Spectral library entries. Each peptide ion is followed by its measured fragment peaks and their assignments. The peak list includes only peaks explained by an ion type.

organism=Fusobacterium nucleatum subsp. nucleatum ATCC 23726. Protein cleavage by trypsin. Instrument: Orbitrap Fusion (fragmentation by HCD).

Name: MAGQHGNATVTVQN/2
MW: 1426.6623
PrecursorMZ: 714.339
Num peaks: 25
133.061 20 y1
173.128 41 internal-TV-CO
183.113 7 internal-TV-H2O
201.124 34 internal-TV
203.085 6 b2
228.134 23 internal-VQ
243.109 100 y2-H2O
244.093 70 y2-NH3
261.120 47 y2
329.182 9 internal-TVQ
425.683 7 b9-H2O(2+)
434.691 15 b9(2+)
497.229 14 a5
525.225 28 b5
525.744 15 b11-H2O(2+)
582.245 11 b6
696.289 28 b7
767.328 39 b8
850.363 52 b9-H2O
868.374 32 b9
949.430 26 b10-H2O
967.441 33 b10
1050.480 74 b11-H2O
1068.491 15 b11
1149.543 21 b12-H2O
Confidence: 99%

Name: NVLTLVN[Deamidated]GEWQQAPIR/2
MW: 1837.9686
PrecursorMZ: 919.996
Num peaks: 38
159.092 5 imm W
169.097 7 internal-AP
175.119 10 y1
183.149 11 internal-PI-CO
185.165 4 internal-VL-CO
186.124 65 a2
187.144 7 internal-LT-CO
197.129 8 internal-LT-H2O
211.144 7 internal-PI
213.160 4 internal-VL
214.119 63 b2
215.139 18 internal-LT
282.182 4 internal-API
296.197 6 internal-VLT-H2O
302.099 5 internal-N[Deamidated]GE
309.193 3 b3-H2O
314.208 4 internal-VLT
327.204 26 b3
368.230 7 y3-NH3
385.257 20 y3
410.241 41 b4-H2O
428.251 15 b4
456.294 12 y4
523.325 14 b5-H2O
541.336 4 b5
584.353 9 y5
712.412 8 y6
898.491 21 y7
1027.534 7 y8
1084.555 56 y9
1181.570 4 y10-H2O
1182.558 14 y10-NH3
1199.582 100 y10
1298.651 57 y11
1411.736 19 y12
1512.784 17 y13
1625.868 6 y14
1626.870 7 y14 M+1
Confidence: 99%

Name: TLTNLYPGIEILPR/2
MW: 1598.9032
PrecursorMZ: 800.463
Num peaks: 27
136.076 43 imm Y
175.119 6 y1
187.144 24 a2
197.129 4 b2-H2O
200.140 4 internal-NL-CO
215.139 16 b2
216.098 15 internal-TN
228.135 7 internal-NL
272.173 8 y2
298.177 4 b3-H2O
311.172 5 internal-LTN-H2O
329.183 12 internal-LTN
397.209 7 internal-PGIE
412.220 6 b4-H2O
430.230 4 b4
498.341 7 y4
510.293 5 internal-PGIEI
525.305 3 b5-H2O
543.315 6 b5
623.378 4 internal-PGIEIL
627.385 5 y5
797.491 7 y7
894.543 100 y8
1057.606 28 y9
1170.690 8 y10
1284.732 7 y11
1385.780 5 y12
Confidence: 99%